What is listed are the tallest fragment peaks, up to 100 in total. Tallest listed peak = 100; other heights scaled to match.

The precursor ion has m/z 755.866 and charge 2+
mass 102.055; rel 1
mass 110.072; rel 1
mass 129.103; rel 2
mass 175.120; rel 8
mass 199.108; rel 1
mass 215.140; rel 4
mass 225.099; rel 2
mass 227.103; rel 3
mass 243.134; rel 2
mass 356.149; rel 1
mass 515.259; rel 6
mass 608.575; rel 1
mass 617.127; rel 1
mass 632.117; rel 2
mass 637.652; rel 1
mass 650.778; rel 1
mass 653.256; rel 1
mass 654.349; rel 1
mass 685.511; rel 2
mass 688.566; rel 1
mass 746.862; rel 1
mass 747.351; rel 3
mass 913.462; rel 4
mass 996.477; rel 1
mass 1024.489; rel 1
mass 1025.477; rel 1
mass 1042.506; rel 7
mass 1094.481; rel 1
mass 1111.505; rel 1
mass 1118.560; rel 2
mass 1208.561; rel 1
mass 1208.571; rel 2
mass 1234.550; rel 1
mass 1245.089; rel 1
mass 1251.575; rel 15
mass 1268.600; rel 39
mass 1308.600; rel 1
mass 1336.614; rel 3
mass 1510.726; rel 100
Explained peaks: 102.055 -> immonium E, 175.120 -> y1, 199.108 -> int(EP-CO), 215.140 -> a2, 227.103 -> int(EP), 243.134 -> b2, 356.149 -> int(EPE), 515.259 -> y4, 746.862 -> parent-H2O²⁺, 747.351 -> parent-NH3²⁺, 913.462 -> y7, 996.477 -> b8, 1024.489 -> y8-H2O, 1025.477 -> y8-NH3, 1042.506 -> y8, 1251.575 -> y10-NH3, 1268.600 -> y10, 1336.614 -> b11, 1510.726 -> parent
Candidates:
* LEPEEQNRPNER, 90%
Elemental formula: C61H99N21O24
Matched intensity: 88%
Bond coverage: 5 of 11

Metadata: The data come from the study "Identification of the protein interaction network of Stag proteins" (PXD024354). This sample is of Homo sapiens origin. Sample details: strain: HCT116 RAD21-mAID-mClover OsTIR1; material: chromatin-bound protein immunoprecipitate. The enzyme used for digestion was trypsin. Note that the instrument was Q Exactive. Note that fragments of known charge are reported as if singly charged.